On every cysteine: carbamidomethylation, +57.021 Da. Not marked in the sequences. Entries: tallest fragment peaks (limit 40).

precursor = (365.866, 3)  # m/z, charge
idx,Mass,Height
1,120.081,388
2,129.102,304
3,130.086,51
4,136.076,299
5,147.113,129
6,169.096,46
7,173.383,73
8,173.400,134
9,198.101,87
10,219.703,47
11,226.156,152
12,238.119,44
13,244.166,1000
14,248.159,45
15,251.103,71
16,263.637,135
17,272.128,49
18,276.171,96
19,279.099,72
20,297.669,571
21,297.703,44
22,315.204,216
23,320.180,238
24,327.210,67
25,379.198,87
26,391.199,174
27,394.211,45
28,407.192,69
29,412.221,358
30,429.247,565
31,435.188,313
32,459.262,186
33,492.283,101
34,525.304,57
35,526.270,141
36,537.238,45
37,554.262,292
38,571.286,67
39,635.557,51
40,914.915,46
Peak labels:
imm(F)	120.08
y1-H2O	129.10
y1-NH3	130.09
imm(Y)	136.08
y1	147.11
AP internal	169.10
y2-H2O	226.16
y2	244.17
DY-CO internal	251.10
b2	276.17
DY internal	279.10
y3	315.20
b3	391.20
KDY internal	407.19
y4-NH3	412.22
y4	429.25
y5-NH3	525.30
a4	526.27
b4-NH3	537.24
b4	554.26
Proposed peptide: FKDYINAPK (99%)
Mods: none
Formula: C52H78N12O14
Calculated monoisotopic mass: 1094.5760 Da
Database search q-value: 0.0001
Protein's organism: Ferrimicrobium acidiphilum
Order not fixed by the main ion series: F1-K2

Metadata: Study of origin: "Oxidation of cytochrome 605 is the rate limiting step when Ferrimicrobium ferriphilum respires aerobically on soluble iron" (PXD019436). Organism(s): Ferrimicrobium acidiphilum DSM 19497. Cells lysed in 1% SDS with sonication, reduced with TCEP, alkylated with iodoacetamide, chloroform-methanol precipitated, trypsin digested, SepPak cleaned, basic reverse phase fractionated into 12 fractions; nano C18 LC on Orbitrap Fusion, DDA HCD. The sample: run type: fraction series; strain: DSM 19497; material: cells; fraction: basic reverse phase fraction 09. Protease: trypsin. The mass spectrometer used was Orbitrap Fusion, with HCD as the fragmentation method.